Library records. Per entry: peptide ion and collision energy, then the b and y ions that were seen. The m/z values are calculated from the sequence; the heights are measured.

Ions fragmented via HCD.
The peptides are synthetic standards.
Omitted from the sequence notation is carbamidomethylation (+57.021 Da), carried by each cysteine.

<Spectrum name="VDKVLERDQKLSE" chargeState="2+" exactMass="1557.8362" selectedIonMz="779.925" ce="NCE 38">
<mz_array>148.060 215.103 235.092 343.198 348.177 442.266 476.271 478.264 542.293 555.350 559.296 604.330 606.341 608.830 662.883 672.878 684.393 706.399 719.357 730.391 840.494 875.458 955.521 1004.501 1083.579 1117.585 1211.674 1216.653 1344.748 1459.775</mz_array>
<intensity_array>22 20 55 54 6 81 16 4 2 11 2 20 31 3 41 16 5 12 2 6 6 27 36 35 19 100 26 54 10 5</intensity_array>
<annotation>"y1" "b2" "y2" "b3" "y3" "b4" "y4" "b8^2" "b9^2" "b5" "y9^2" "y5" "b10^2" "y10^2" "b11^2" "y11^2" "b6" "b12^2" "y6" "y12^2" "b7" "y7" "b8" "y8" "b9" "y9" "b10" "y10" "y11" "y12"</annotation>
</Spectrum>

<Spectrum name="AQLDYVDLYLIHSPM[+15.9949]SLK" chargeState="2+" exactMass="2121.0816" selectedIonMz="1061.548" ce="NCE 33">
<mz_array>147.113 200.103 260.197 313.187 347.229 428.214 591.317 678.349 690.346 716.879 766.413 805.373 815.408 847.945 905.458 918.457 928.492 962.000 1041.576 1081.520 1194.604 1204.639 1317.724 1432.750 1531.779</mz_array>
<intensity_array>6 100 4 18 13 30 41 37 10 1 1 10 40 1 1 8 21 3 19 6 3 16 6 13 5</intensity_array>
<annotation>"y1" "b2" "y2" "b3" "y3" "b4" "y5" "y6" "b6" "y12^2" "y13^2" "b7" "y7" "y14^2" "y15^2" "b8" "y8" "y16^2" "y9" "b9" "b10" "y10" "y11" "y12" "b13"</annotation>
</Spectrum>

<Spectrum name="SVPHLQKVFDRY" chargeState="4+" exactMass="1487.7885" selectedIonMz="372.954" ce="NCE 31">
<mz_array>182.081 187.108 300.642 338.182 350.177 402.552 414.224 434.903 453.209 478.253 534.303 534.795 600.278 603.325 651.851 699.346 827.441 955.500 1068.584</mz_array>
<intensity_array>4 13 2 19 6 22 5 25 17 2 2 15 100 34 2 34 17 11 4</intensity_array>
<annotation>"y1" "b2" "y4^2" "y2" "y5^2" "y9^3" "y6^2" "y10^3" "y3" "y7^2" "b5" "y8^2" "y4" "y9^2" "y10^2" "y5" "y6" "y7" "y8"</annotation>
</Spectrum>

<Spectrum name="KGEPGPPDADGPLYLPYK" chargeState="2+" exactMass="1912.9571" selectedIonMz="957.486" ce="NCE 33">
<mz_array>147.113 186.124 310.176 315.166 407.229 412.219 469.241 511.233 520.313 559.759 566.293 616.301 683.376 697.833 723.369 778.373 800.406 849.410 893.513 950.535 964.437 1021.458 1136.599 1231.595 1348.678 1394.659 1445.731 1502.753 1507.743 1599.805</mz_array>
<intensity_array>12 2 17 19 100 1 6 4 19 16 2 10 2 8 20 9 21 5 2 17 19 11 6 16 6 12 5 2 18 4</intensity_array>
<annotation>"y1" "b2" "y2" "b3" "y3" "b4" "b5" "b11^2" "y4" "b12^2" "b6" "b13^2" "y5" "b14^2" "y13^2" "b8" "y15^2" "b9" "y7" "y8" "b10" "b11" "y10" "b13" "y12" "b14" "y13" "y14" "b15" "y15"</annotation>
</Spectrum>

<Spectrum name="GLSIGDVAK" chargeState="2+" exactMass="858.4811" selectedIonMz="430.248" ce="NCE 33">
<mz_array>147.113 171.113 218.150 258.145 317.218 432.245 489.267 543.277 602.351 689.383</mz_array>
<intensity_array>39 35 36 19 27 8 91 3 24 100</intensity_array>
<annotation>"y1" "b2" "y2" "b3" "y3" "y4" "y5" "b6" "y6" "y7"</annotation>
</Spectrum>

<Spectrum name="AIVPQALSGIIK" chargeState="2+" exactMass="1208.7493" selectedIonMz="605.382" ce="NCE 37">
<mz_array>147.113 185.128 260.197 284.197 373.281 430.302 463.787 517.334 630.419 701.456 780.461 829.514 926.567 1025.635</mz_array>
<intensity_array>19 100 15 6 2 12 41 21 14 43 6 19 58 5</intensity_array>
<annotation>"y1" "b2" "y2" "b3" "y3" "y4" "y9^2" "y5" "y6" "y7" "b8" "y8" "y9" "y10"</annotation>
</Spectrum>

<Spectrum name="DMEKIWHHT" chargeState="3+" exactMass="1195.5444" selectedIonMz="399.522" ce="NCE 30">
<mz_array>120.066 129.066 247.075 257.124 290.635 347.177 394.183 411.224 475.746 541.266 580.263 617.296 693.347 821.442</mz_array>
<intensity_array>60 5 14 100 5 5 62 24 38 17 52 7 43 12</intensity_array>
<annotation>"y1" "y2^2" "b2" "y2" "y4^2" "y5^2" "y3" "y6^2" "y7^2" "y8^2" "y4" "b5" "y5" "y6"</annotation>
</Spectrum>

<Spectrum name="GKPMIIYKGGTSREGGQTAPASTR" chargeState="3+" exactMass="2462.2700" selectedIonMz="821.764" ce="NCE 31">
<mz_array>175.119 186.124 283.176 414.217 527.301 531.289 640.385 659.329 709.853 738.363 766.874 803.448 830.922 831.432 912.453 931.543 945.475 968.995 1025.537 1091.058 1139.584</mz_array>
<intensity_array>6 21 3 3 12 6 9 3 3 12 94 6 56 44 100 3 6 91 35 18 59</intensity_array>
<annotation>"y1" "b2" "b3" "b4" "b5" "y5" "b6" "y13^2" "y14^2" "y15^2" "y16^2" "b7" "y17^2" "y8" "y18^2" "b8" "y10" "y19^2" "y20^2" "y21^2" "y22^2"</annotation>
</Spectrum>

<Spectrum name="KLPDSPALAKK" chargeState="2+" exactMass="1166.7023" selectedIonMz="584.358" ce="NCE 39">
<mz_array>147.113 242.186 275.208 314.213 346.245 459.329 463.769 530.366 627.419 709.388 714.451 829.478 926.531 1021.604 1039.615</mz_array>
<intensity_array>18 18 16 3 18 13 21 5 34 3 50 34 100 3 8</intensity_array>
<annotation>"y1" "b2" "y2" "y6^2" "y3" "y4" "y9^2" "y5" "y6" "b7" "y7" "y8" "y9" "b10" "y10"</annotation>
</Spectrum>